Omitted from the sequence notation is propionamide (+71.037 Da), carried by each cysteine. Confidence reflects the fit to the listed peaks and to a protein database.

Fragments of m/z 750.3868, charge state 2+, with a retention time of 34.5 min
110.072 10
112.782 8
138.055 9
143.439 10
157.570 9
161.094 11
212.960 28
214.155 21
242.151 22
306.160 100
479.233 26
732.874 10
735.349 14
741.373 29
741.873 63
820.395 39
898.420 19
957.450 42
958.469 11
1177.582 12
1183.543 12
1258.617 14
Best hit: QISTLHAQVTDMR
Certainty: strong, 90%
Not ruled out: -
Modifications: none | Elemental formula: C62H106N20O21S | Monoisotopic mass: 1498.7562 Da | Precursor error: +1.9 ppm | Explained intensity: 73% | Neutral mass: 1498.759 Da
Annotation: 110.072 imm. H, 214.155 a2, 242.151 b2, 306.160 y2, 479.233 y8^2, 741.373 p-H2O^2, 741.873 p-NH3^2, 820.395 y7, 957.450 y8, 1177.582 b11-NH3, 1258.617 y11

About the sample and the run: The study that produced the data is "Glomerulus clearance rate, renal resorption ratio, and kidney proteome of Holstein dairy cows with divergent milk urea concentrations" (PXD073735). Sample from Bos taurus. Recorded for this sample: strain: German Holstein; material: kidney cortex and medulla; medium: total mixed ration, 15% crude protein. Proteins were proteolysed with trypsin. The instrument was Q Exactive HF.